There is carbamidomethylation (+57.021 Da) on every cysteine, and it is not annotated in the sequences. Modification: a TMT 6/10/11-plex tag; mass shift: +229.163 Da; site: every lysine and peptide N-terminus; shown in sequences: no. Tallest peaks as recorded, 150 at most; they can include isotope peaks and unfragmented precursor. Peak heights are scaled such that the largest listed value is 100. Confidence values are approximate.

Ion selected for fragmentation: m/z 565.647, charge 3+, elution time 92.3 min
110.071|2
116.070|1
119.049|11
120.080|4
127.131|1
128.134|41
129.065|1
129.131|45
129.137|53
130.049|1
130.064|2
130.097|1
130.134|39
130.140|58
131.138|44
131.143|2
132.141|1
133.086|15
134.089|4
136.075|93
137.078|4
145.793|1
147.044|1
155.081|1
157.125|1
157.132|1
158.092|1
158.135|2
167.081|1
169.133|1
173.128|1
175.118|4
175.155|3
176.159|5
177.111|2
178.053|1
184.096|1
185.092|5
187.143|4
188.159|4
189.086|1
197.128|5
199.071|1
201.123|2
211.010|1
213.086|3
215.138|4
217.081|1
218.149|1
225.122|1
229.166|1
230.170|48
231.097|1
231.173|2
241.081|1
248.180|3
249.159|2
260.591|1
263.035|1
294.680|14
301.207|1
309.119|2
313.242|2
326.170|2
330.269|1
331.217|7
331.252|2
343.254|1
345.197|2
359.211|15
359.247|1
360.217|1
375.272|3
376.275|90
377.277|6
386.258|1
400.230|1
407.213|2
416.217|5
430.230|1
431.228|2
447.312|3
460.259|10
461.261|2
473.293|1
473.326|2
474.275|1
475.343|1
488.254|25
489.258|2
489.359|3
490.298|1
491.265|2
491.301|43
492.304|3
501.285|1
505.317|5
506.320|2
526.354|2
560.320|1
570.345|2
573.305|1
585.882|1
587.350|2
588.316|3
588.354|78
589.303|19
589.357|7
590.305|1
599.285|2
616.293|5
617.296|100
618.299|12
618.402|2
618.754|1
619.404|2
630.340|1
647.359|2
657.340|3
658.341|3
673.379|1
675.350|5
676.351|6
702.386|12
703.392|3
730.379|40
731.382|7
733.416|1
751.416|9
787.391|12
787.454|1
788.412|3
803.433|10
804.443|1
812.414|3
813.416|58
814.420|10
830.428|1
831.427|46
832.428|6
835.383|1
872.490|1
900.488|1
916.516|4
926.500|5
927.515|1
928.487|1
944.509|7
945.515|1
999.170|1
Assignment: EEEITLYPDK (99%)
Modified residues: only the fixed ones
Elemental formula: C71[13C]8H125N13[15N]2O25
Calculated monoisotopic mass: 1693.9180 Da
Intensity explained: 84%
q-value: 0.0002
Protein's organism: Homo sapiens
Observed mass: 1693.919 Da
Peak annotations: tag reporter = 127.131 | tag reporter = 128.134 | tag reporter = 129.131 | tag reporter = 129.137 | tag reporter = 130.134 | tag reporter = 130.140 | tag reporter = 131.138 | tag reporter = 131.143 | tag reporter isotope = 132.141 | imm Y = 136.075 | imm Y isotope = 137.078 | int PD-CO = 185.092 | int IT-CO = 187.143 | int IT-H2O = 197.128 | int PD = 213.086 | int IT = 215.138 | whole tag = 230.170 | whole tag isotope = 231.173 | y3^2+ = 294.680 | a1 = 331.217 | b1 = 359.211 | y1-NH3 = 359.247 | y7^3+ = 360.217 | y1 = 376.275 | y1 isotope = 377.277 | a2 = 460.259 | a2 isotope = 461.261 | y2-H2O = 473.293 | y2-NH3 = 474.275 | b2 = 488.254 | b2 isotope = 489.258 | y2 = 491.301 | y2 isotope = 492.304 | y3-H2O = 570.345 | y3 = 588.354 | a3 = 589.303 | y3 isotope = 589.357 | a3 isotope = 590.305 | b3-H2O = 599.285 | b3 = 617.296 | b3 isotope = 618.299 | a4 = 702.386 | a4 isotope = 703.392 | b4 = 730.379 | b4 isotope = 731.382 | y4 = 751.416 | a5 = 803.433 | a5 isotope = 804.443 | b5-H2O = 813.416 | b5-H2O isotope = 814.420 | b5 = 831.427 | b5 isotope = 832.428 | a6 = 916.516 | b6-H2O = 926.500 | b6 = 944.509 | b6 isotope = 945.515

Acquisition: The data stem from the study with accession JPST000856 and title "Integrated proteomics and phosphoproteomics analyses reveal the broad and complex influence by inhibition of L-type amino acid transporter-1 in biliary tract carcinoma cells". The sample was obtained from Homo sapiens. Sample conditions: strain: KKU-213; material: biliary tract cancer cells; extract: whole proteome. Proteins were digested with trypsin. Instrument used: Q Exactive.